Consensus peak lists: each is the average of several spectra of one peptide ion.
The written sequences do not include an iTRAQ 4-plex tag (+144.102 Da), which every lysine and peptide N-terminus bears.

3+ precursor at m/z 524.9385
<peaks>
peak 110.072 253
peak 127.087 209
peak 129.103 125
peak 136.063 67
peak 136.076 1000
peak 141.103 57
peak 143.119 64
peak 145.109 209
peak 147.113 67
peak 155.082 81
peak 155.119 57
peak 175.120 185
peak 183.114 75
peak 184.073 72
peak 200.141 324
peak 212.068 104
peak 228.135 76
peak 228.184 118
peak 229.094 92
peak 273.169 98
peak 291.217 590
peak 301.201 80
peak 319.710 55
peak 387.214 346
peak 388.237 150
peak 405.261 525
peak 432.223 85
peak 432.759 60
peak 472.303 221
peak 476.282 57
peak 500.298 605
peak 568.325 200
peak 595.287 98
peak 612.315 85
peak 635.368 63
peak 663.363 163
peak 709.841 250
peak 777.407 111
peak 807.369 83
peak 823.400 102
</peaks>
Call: QNLYNNNYNK, 0.99
Mods: only the fixed ones
Molecular formula: C63[13C]6H105N19[15N]2O21
Calculated monoisotopic mass: 1571.7936 Da
Intensity explained: 66%
Order taken from the database: none
Fragment ions: immonium Y (136.076), whole tag (145.109), internal-NL-CO (200.141), internal-NL (228.135), internal-NN (229.094), b1 (273.169), y1 (291.217), b2 (387.214), y2-NH3 (388.237), y2 (405.261), a3 (472.303), b3 (500.298), y3 (568.325), a4 (635.368), b4 (663.363), b5 (777.407)

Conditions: organism=Plasmodium falciparum. The peptide ions were fragmented by HCD.